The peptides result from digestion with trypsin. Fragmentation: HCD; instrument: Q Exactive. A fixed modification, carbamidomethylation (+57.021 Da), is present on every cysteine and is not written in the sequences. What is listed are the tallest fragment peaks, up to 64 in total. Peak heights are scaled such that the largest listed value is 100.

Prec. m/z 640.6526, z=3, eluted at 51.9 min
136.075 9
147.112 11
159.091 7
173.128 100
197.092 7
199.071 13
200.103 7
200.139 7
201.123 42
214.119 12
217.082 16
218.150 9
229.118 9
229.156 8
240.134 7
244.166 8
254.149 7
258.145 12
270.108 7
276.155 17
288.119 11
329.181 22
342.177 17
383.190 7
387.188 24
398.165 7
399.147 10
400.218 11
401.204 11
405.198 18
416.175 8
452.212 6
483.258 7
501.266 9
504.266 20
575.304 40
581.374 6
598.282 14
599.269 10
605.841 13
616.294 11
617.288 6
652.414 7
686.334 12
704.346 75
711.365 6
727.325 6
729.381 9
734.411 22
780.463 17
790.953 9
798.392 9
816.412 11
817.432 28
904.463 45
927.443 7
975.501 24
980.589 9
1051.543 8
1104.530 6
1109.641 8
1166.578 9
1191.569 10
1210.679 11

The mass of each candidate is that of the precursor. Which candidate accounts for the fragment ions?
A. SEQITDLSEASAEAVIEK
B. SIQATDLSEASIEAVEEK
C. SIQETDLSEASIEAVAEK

It's B: SIQATDLSEASIEAVEEK.

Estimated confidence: 99%
Peaks accounted for: y(1) 147.112; a(2) 173.128; internal TD-H2O 199.071; internal QA 200.103; b(2) 201.123; internal TD 217.082; internal DL 229.118; y(2)-H2O 258.145; internal ATD-H2O 270.108; y(2) 276.155; internal ATD 288.119; b(3) 329.181; b(4)-NH3 383.190; y(3)-H2O 387.188; b(4) 400.218; internal ATDL 401.204; y(3) 405.198; internal QATD 416.175; b(5)-H2O 483.258; b(5) 501.266; y(4) 504.266; y(5) 575.304; b(6)-H2O 598.282; b(6)-NH3 599.269; b(6) 616.294; y(6)-H2O 686.334; y(6) 704.346; b(7)-H2O 711.365; b(7) 729.381; b(8)-H2O 798.392; b(8) 816.412; y(7) 817.432; y(8) 904.463; b(9)-H2O 927.443; y(9) 975.501; y(11) 1191.569